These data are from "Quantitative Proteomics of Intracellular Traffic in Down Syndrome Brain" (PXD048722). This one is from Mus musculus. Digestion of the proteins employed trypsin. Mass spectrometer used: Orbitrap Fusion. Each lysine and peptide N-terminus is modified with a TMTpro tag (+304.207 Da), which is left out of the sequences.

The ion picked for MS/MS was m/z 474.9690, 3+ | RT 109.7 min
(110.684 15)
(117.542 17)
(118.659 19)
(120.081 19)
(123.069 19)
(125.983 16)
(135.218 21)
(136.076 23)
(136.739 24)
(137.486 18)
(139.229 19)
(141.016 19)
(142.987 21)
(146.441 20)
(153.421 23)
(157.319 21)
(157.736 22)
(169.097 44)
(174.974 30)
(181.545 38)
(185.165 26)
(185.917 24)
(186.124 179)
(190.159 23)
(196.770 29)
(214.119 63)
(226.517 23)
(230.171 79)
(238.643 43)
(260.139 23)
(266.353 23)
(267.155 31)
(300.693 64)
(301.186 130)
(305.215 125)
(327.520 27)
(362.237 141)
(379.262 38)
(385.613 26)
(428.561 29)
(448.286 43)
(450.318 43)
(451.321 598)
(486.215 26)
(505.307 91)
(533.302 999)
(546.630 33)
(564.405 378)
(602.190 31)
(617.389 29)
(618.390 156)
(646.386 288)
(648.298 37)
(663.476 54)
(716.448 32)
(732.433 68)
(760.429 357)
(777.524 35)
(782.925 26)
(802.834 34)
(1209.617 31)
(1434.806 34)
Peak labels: 451.321 y1; 564.405 y2; 663.476 y3; 777.524 y4; 362.237 b1; 533.302 b3; 646.386 b4; 760.429 b5; 448.286 a2; 505.307 a3; 618.390 a4; 732.433 a5; 186.124 int. NV-CO; 214.119 int. NV; 305.215 intact tag
Possible identities:
1) GNGINVLK (confidence 0.99)
Formula: C51[13C]14H113N13[15N]4O17; Calculated mass: 1421.8851 Da; Precursor mass error: +0.0 ppm; Share of listed intensity explained: 71%; Neutral mass: 1421.885 Da; Order not shown by the fragments: N2-G3